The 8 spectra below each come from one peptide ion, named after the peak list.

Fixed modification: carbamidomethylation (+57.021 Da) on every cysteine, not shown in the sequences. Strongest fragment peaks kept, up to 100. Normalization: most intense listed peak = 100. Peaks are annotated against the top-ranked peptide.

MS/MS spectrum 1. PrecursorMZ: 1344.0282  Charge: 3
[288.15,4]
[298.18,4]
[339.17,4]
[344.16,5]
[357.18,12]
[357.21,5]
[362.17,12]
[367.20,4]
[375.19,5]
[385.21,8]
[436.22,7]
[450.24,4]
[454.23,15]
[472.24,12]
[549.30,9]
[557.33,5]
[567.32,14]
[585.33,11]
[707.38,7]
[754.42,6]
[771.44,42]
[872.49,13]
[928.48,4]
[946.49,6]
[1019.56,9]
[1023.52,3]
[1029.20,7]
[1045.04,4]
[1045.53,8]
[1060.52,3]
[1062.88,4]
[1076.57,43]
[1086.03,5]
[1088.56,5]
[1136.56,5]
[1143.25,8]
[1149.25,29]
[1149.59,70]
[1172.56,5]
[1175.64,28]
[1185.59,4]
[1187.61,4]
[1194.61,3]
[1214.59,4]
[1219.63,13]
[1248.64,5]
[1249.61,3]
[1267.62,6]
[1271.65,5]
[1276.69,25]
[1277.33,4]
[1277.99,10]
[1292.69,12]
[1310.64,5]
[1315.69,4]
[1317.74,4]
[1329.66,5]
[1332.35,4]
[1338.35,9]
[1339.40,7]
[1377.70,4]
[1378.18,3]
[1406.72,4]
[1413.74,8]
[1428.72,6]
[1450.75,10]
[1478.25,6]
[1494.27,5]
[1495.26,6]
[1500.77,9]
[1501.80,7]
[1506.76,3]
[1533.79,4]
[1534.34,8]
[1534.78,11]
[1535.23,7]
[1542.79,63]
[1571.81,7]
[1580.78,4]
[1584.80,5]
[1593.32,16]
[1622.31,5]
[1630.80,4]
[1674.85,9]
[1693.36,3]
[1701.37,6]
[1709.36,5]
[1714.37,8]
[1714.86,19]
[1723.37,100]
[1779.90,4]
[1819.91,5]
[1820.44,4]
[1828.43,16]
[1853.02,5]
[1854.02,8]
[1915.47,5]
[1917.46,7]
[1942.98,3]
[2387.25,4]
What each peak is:
y7	771.44
y8	872.49
y9	1019.56
y10	1076.57
y11	1175.64
y12	1276.69
y13	1413.74
y13^2+	707.38
y14	1500.77
y15	1571.81
y20^2+	1045.04
y21^2+	1088.56
y28^2+	1450.75
y29^2+	1494.27
y30^2+	1542.79
y31^2+	1593.32
y32^2+	1674.85
y33^2+	1723.37
y34^2+	1779.90
y35^2+	1828.43
y37^2+	1915.47
y37^3+	1277.33
b3	288.15
b4	375.19
b5	472.24
b6	585.33
b9	946.49
b27^2+	1377.70
y7-17	754.42
y30-18^2+	1533.79
y31-17^2+	1584.80
y33-18^2+	1714.37
y33-17^2+	1714.86
b4-18	357.18
b5-18	454.23
b6-18	567.32
b9-18	928.48
a6	557.33
p-17^3+	1338.35
internal-SPI	298.18
internal-PYT-18	344.16
internal-PYT	362.17
internal-SSPI	385.21
y20^2+ isotope	1045.53
Interpretation: TVSSPIPYTPSPSSSRPISPGLSYASHTVGFTPPTSLTR (high)
Cleavages seen: 21 of 38; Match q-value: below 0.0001; Source protein: Coiled-coil domain-containing protein 6 (CCDC6, Q16204); Residues: 349-387; Protein's organism: Homo sapiens; Measured neutral mass: 4029.063 Da

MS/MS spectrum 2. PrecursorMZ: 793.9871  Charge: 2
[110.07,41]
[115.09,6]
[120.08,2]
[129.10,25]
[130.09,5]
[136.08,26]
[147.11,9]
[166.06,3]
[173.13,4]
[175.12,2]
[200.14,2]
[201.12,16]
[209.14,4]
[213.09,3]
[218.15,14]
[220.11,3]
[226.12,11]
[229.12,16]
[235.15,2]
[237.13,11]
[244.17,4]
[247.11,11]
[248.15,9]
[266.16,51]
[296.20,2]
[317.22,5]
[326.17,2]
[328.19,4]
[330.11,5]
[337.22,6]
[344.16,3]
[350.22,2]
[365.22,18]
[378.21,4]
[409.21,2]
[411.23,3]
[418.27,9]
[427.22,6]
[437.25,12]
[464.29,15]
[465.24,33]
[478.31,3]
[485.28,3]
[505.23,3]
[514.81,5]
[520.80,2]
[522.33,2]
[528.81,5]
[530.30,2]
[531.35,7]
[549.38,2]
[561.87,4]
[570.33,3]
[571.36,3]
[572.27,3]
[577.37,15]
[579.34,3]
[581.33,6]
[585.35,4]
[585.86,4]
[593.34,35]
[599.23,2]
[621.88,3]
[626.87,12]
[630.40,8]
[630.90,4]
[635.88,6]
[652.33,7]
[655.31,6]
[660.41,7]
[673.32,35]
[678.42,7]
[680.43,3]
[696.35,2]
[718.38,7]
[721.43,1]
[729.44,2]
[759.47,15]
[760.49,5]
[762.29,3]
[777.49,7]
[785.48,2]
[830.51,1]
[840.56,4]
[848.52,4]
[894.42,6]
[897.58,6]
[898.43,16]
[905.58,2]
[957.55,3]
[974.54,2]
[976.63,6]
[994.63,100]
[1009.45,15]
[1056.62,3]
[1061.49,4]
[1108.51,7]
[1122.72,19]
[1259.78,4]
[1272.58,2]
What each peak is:
y1	147.11
y2	218.15
y3	317.22
y4	418.27
y5	531.35
y8	840.56
y9	897.58
y10	994.63
y11	1122.72
y11^2+	561.87
y12	1259.78
b2	229.12
b3	328.19
b4	465.24
b5	593.34
b9	957.55
b10	1056.62
b10^2+	528.81
b11^2+	585.35
b12^2+	635.88
y1-18	129.10
y1-17	130.09
y2-18	200.14
y12-17^2+	621.88
b12-18^2+	626.87
a2	201.12
a4	437.25
p-17^2+	785.48
internal-VH-28	209.14
internal-VH	237.13
internal-HK	266.16
internal-IVH	350.22
internal-PGPIV	464.29
internal-IVHK	478.31
internal-PGPIVL	577.37
immonium H	110.07
b11^2+ isotope	585.86
Interpretation: DIVHKPGPIVLTVAK (high)
Cleavages seen: 12 of 14; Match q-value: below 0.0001; Source protein: Segment polarity protein dishevelled homolog DVL-2 (DVL2, O14641); Residues: 339-353; Protein's organism: Homo sapiens; Measured neutral mass: 1585.960 Da

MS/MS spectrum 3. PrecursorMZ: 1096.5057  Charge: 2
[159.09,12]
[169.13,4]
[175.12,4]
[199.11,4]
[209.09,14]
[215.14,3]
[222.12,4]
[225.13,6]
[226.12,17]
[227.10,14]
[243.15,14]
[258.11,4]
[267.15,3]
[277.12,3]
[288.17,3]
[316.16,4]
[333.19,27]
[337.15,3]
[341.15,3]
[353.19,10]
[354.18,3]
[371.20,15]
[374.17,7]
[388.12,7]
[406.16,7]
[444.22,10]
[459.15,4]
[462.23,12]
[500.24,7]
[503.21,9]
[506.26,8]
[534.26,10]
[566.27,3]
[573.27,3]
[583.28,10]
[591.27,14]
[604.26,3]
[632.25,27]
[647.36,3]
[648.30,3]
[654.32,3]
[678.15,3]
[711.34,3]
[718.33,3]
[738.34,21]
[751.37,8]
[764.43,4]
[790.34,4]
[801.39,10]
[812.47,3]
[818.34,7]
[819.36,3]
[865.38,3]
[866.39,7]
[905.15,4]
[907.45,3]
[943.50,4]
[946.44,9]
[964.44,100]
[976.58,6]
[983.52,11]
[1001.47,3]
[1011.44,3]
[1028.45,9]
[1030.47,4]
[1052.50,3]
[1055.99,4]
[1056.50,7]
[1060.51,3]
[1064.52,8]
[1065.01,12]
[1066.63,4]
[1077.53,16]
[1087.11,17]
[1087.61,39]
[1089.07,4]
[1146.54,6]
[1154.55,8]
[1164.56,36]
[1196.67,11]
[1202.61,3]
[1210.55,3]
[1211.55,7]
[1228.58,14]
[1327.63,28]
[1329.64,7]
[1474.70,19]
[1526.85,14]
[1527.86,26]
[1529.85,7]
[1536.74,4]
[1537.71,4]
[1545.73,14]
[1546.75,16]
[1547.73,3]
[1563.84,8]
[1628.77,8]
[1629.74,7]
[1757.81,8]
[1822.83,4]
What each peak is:
y2	333.19
y3	462.23
y4	591.27
y5	738.34
y7	964.44
y8	1077.53
y9	1164.56
y10	1327.63
y11	1474.70
y12	1545.73
b2	243.15
b3	371.20
b4	500.24
b6	718.33
b7	865.38
b8	1028.45
b10	1228.58
y2-17	316.16
y3-18	444.22
y4-18	573.27
y7-18	946.44
y8-17	1060.51
y9-18	1146.54
y13-64	1628.77
y14-64	1757.81
y16-18^2+	1030.47
b2-18	225.13
b2-17	226.12
b3-18	353.19
b3-17	354.18
b5-64	583.28
b6-64	654.32
b7-64	801.39
b8-17	1011.44
b10-18	1210.55
b10-17	1211.55
internal-PE-28	199.11
internal-PE-18	209.09
internal-PE	227.10
internal-QE	258.11
internal-EF	277.12
internal-PEF	374.17
internal-EFE	406.16
internal-PEFE	503.21
internal-PEFEE	632.25
internal-PEFEEW	818.34
immonium W	159.09
Interpretation: NKQEM[+15.9949]AFYSLPEFEEWK (high)
Cleavages seen: 13 of 16; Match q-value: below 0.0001; Source protein: DNA topoisomerase 2-alpha (TOP2A, P11388); Residues: 583-599; Protein's organism: Homo sapiens; Measured neutral mass: 2190.997 Da

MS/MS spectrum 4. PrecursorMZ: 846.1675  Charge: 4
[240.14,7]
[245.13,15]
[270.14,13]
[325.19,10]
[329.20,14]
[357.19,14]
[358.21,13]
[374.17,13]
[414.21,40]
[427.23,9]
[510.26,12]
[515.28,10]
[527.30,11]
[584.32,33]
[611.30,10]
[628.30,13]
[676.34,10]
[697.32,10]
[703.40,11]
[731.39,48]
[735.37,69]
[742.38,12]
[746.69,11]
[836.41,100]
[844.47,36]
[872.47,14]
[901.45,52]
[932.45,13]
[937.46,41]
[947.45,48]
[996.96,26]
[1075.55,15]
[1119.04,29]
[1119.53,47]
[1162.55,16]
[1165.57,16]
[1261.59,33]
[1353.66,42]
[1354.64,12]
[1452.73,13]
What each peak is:
y6	735.37
y8	947.45
y9	1075.55
y11	1261.59
y16^2+	932.45
y17^2+	996.96
y19^2+	1119.04
y20^2+	1162.55
b5	515.28
b3-18	270.14
b7-17	742.38
internal-LNP	325.19
internal-PFL	358.21
internal-PFE	374.17
Interpretation: SLSLNPFLWSPFESLCEIGEKPDPDQTFK (fairly high)
Cleavages seen: 9 of 28; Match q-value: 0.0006; Source protein: Cell division cycle protein 27 homolog (CDC27, P30260); Residues: 141-169; Protein's organism: Homo sapiens; Measured neutral mass: 3380.641 Da

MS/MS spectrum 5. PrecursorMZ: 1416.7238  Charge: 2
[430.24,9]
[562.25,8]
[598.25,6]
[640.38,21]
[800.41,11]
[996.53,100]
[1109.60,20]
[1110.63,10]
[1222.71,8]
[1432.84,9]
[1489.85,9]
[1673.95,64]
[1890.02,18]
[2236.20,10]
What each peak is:
y4	430.24
y6	640.38
y7	800.41
y9	996.53
y10	1109.60
y11	1222.71
y13	1432.84
y14	1489.85
y16	1673.95
y18	1890.02
b5	598.25
internal-PTFSE	562.25
Interpretation: DFSFTPTFSEPSGPLLLPVCPLPTGR (fairly high)
Cleavages seen: 11 of 25; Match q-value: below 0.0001; Source protein: Histone-lysine N-methyltransferase SETD1B (SETD1B, Q9UPS6); Residues: 1429-1454; Protein's organism: Homo sapiens; Measured neutral mass: 2831.433 Da

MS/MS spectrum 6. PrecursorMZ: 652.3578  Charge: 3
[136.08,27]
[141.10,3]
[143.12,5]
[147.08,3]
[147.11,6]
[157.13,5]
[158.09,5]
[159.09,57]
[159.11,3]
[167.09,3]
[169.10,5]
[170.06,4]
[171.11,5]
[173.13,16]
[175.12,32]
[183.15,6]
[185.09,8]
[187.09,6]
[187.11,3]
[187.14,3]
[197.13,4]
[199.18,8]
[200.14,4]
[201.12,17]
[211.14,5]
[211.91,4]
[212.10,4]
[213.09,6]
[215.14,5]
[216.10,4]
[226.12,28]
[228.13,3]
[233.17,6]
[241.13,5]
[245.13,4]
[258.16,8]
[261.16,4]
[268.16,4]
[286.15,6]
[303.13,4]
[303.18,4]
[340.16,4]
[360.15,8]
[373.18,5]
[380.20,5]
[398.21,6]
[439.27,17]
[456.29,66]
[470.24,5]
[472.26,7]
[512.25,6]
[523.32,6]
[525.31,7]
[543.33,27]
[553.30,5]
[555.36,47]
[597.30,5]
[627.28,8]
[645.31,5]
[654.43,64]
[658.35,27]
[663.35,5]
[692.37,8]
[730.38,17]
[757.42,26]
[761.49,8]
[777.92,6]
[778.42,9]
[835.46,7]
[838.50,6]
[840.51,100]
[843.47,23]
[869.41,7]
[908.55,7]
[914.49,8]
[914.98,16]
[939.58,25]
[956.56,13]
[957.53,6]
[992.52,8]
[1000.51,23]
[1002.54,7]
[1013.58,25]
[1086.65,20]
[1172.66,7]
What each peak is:
y1	175.12
y4	456.29
y5	555.36
y6	654.43
y7	840.51
y8	939.58
y9	1086.65
b3	303.13
b8	869.41
y1-17	158.09
y4-17	439.27
b5-18	512.25
b6-17	627.28
a2	147.08
internal-PA-28	141.10
internal-PA	169.10
internal-VP	197.13
internal-LN-28	200.14
internal-NP	212.10
internal-SQ	216.10
internal-PQ	226.12
internal-LN	228.13
internal-VW-28	258.16
internal-VPA	268.16
internal-VW	286.15
internal-NPQ	340.16
internal-PQF	373.18
internal-QLNN	470.24
internal-PQFV	472.26
immonium W	159.09
Interpretation: SSQLNNPQFVWVVPALR (high)
Cleavages seen: 8 of 16; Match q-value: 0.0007; Source protein: Ubiquitin carboxyl-terminal hydrolase 24 (USP24, Q9UPU5); Residues: 621-637; Protein's organism: Homo sapiens; Measured neutral mass: 1954.052 Da

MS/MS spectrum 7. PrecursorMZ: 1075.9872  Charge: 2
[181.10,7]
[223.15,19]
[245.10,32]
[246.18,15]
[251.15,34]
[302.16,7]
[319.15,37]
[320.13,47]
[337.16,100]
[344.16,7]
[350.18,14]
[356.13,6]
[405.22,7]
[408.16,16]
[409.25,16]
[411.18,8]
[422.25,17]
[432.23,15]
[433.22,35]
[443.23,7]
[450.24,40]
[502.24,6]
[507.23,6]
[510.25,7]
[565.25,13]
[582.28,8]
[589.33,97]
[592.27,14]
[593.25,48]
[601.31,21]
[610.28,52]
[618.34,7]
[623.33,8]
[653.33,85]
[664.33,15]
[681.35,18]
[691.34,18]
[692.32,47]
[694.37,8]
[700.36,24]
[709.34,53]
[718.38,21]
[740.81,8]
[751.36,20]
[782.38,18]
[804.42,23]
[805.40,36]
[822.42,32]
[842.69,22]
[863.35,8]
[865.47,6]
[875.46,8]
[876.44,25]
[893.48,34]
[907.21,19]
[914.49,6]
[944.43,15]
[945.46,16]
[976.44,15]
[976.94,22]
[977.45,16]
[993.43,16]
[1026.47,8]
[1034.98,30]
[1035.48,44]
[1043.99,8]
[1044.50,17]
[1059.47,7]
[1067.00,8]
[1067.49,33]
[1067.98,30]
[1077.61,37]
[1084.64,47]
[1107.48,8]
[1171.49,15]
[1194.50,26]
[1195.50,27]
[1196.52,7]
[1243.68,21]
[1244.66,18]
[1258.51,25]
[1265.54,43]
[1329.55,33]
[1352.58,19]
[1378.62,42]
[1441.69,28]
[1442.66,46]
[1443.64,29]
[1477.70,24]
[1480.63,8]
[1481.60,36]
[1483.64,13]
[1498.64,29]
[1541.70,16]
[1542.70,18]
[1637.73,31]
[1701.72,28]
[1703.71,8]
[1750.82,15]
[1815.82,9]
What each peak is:
y2	246.18
y3	409.25
y5	653.33
y6	782.38
y9	1171.49
y10	1258.51
y11	1329.55
y12	1442.66
y13	1541.70
y14	1701.72
y16^2+	976.44
b3	337.16
b4	450.24
b5	610.28
b6	709.34
b7	822.42
b8	893.48
b13	1498.64
y5-64	589.33
y6-64	718.38
y8-64	993.43
y9-64	1107.48
y10-64	1194.50
y11-64	1265.54
y12-64	1378.62
y13-64	1477.70
y14-64	1637.73
y15-64	1750.82
b3-18	319.15
b3-17	320.13
b4-18	432.23
b4-17	433.22
b5-18	592.27
b5-17	593.25
b6-18	691.34
b6-17	692.32
b7-18	804.42
b7-17	805.40
b8-18	875.46
b8-17	876.44
b12-17	1352.58
b13-18	1480.63
b13-17	1481.60
b13-18^2+	740.81
b15-17^2+	863.35
a4	422.25
a5	582.28
a6	681.35
a8	865.47
p-64^2+	1043.99
p-18^2+	1067.00
p-17^2+	1067.49
internal-HL-28	223.15
internal-PM[+15.9949]	245.10
internal-HL	251.15
internal-PM[+15.9949]Y	408.16
internal-HLC	411.18
internal-PM[+15.9949]YV	507.23
internal-HLCV	510.25
y16^2+ isotope	976.94
y13 isotope	1542.70
Interpretation: QAHLCVLASNCDEPM[+15.9949]YVK (high)
Cleavages seen: 12 of 17; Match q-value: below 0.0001; Source protein: Small ribosomal subunit protein eS12 (RPS12, P25398); Residues: 46-63; Protein's organism: Homo sapiens; Measured neutral mass: 2149.960 Da

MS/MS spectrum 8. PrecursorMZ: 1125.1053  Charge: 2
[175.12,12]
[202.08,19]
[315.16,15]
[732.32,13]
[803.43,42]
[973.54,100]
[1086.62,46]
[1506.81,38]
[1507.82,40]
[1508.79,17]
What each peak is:
y1	175.12
y7	803.43
y9	973.54
y10	1086.62
y13	1506.81
b2	202.08
b3	315.16
y13 isotope	1507.82
Interpretation: SNILDSICFLLGISNLSQVR (fairly high)
Cleavages seen: 7 of 19; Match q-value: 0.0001; Source protein: Structural maintenance of chromosomes protein 2 (SMC2, O95347); Residues: 39-58; Protein's organism: Homo sapiens; Measured neutral mass: 2248.196 Da

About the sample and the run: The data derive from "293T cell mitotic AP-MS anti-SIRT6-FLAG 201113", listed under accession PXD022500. Sample source (organism): Homo sapiens. Experimental condition: strain: HEK293T; material: cells; treatment: paclitaxel (mitotic arrest); time: mitosis; medium: DMEM with 10% fetal bovine serum; extract: anti-FLAG immunoprecipitation, in-gel digest. Peptides were generated by digestion with trypsin. The fragmentation method was HCD, and the measurements were made on Q Exactive HF.